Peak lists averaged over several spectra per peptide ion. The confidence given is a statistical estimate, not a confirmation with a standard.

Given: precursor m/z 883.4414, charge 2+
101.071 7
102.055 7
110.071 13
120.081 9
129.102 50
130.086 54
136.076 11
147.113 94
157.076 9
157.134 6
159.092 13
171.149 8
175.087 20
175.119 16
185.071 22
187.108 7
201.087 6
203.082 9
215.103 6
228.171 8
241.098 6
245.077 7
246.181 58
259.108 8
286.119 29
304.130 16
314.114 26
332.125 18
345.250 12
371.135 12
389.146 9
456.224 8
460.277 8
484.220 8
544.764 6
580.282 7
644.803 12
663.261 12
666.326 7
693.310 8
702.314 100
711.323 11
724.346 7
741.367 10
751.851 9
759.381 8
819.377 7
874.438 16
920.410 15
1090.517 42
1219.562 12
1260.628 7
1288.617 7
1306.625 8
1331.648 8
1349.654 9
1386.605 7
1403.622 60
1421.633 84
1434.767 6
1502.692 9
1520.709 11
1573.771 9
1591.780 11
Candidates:
- W[+15.9949]EGITRPYSAEDVVK | uncertain, 55%
- EW[+15.9949]GITRPYSAEDVVK | uncertain, 45%
Peak labels under the best match: 147.11 [y1] | 246.18 [y2] | 345.25 [y3] | 460.28 [y4] | 1434.77 [y13] | 332.13 [b2] | 389.15 [b3] | 759.38 [b6] | 1421.63 [b12] | 711.32 [b12^2] | 1520.71 [b13] | 129.10 [y1-H2O] | 130.09 [y1-NH3] | 228.17 [y2-H2O] | 314.11 [b2-H2O] | 371.14 [b3-H2O] | 484.22 [b4-H2O] | 741.37 [b6-H2O] | 544.76 [b9-H2O^2] | 580.28 [b10-H2O^2] | 644.80 [b11-H2O^2] | 1403.62 [b12-H2O] | 702.31 [b12-H2O^2] | 1502.69 [b13-H2O] | 751.85 [b13-H2O^2] | 175.09 [a1] | 304.13 [a2] | 874.44 [precursor-H2O^2] | 187.11 [internal DV-CO] | 201.09 [internal AE] | 215.10 [internal DV] | 245.08 [internal ED] | 663.26 [internal PYSAED] | 102.06 [imm(E)] | 136.08 [imm(Y)] | 159.09 [imm(W)]

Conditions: Source species: Escherichia coli. Which fragmentation method? HCD.